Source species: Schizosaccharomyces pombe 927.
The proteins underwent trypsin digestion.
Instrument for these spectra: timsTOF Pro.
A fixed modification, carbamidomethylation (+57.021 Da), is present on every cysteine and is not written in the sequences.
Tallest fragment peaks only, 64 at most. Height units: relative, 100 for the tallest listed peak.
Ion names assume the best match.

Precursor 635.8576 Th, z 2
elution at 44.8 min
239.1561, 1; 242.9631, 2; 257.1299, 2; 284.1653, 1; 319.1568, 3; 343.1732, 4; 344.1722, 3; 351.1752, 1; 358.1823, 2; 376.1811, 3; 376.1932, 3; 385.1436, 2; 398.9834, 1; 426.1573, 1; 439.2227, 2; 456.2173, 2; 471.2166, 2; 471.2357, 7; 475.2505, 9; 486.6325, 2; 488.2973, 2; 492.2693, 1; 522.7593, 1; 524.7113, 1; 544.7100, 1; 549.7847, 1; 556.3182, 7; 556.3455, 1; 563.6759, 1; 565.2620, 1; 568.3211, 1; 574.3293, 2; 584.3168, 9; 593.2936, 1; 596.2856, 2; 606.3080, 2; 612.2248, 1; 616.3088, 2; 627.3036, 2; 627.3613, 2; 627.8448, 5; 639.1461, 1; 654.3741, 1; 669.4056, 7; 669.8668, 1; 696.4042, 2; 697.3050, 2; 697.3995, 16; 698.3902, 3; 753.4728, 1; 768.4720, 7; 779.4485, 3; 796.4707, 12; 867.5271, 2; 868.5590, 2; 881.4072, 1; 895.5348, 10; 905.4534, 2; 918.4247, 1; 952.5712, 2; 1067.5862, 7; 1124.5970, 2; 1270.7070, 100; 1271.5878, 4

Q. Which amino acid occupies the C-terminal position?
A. K, that is, lysine.

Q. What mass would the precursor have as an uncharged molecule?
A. M = (m/z − 1.00728) × 2 = 1269.701 Da.

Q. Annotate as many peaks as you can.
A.
y3 +DGK: 319.16
y4 +G: 376.18
y5 +V: 475.25
y6 +V: 574.33
b3 +RAD: 343.17
b4 +Q: 471.24
b5 +I: 584.32
b6 +I: 697.40
b7 +V: 796.47
b8 +V: 895.53
b9 +G: 952.57
b10 +D: 1067.59
b11 +G: 1124.60
y6-H2O: 556.32
y7-H2O: 669.41
b7-NH3: 779.45
a7: 768.47
prec: 1270.71

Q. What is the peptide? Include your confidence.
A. RADQIIVVGDGK
Confidence: almost certain, 99%
Other candidates: n/a